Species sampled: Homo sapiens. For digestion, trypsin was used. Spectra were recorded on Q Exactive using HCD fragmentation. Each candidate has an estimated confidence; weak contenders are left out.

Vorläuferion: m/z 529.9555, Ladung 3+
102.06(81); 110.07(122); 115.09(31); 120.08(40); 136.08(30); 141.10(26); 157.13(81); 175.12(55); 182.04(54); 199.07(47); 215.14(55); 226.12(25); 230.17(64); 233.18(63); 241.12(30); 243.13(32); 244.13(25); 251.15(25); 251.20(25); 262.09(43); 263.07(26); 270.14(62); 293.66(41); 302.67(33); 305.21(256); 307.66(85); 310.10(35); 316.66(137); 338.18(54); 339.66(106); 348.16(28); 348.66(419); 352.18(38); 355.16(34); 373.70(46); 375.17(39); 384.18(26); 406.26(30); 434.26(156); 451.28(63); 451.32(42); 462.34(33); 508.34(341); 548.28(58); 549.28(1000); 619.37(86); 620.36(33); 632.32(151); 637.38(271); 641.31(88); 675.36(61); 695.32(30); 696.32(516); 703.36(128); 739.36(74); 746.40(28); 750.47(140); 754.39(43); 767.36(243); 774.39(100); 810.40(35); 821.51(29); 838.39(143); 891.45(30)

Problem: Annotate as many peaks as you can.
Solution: 451.32 = y1 | 637.38 = y2 | 750.47 = y3 | 821.51 = y4 | 434.26 = b1 | 549.28 = b2 | 696.32 = b3 | 767.36 = b4 | 838.39 = b5 | 619.37 = y2-H2O | 620.36 = y2-NH3 | 632.32 = b3-CH4SO | 703.36 = b4-CH4SO | 774.39 = b5-CH4SO | 406.26 = a1 | 739.36 = a4 | 810.40 = a5 | 263.07 = internal DM[Oxidation] | 102.06 = immonium E | 305.21 = tag ion

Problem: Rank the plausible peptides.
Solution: [TMTpro]-EDM[Oxidation]AALE[Carbamidomethyl]K[TMTpro]
Posterior probability: 0.90
Could also be: nothing close

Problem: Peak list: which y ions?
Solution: y1, y2, y3 and y4.

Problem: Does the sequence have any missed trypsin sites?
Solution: It has none.

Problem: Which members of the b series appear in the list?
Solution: b1, b2, b3, b4 and b5.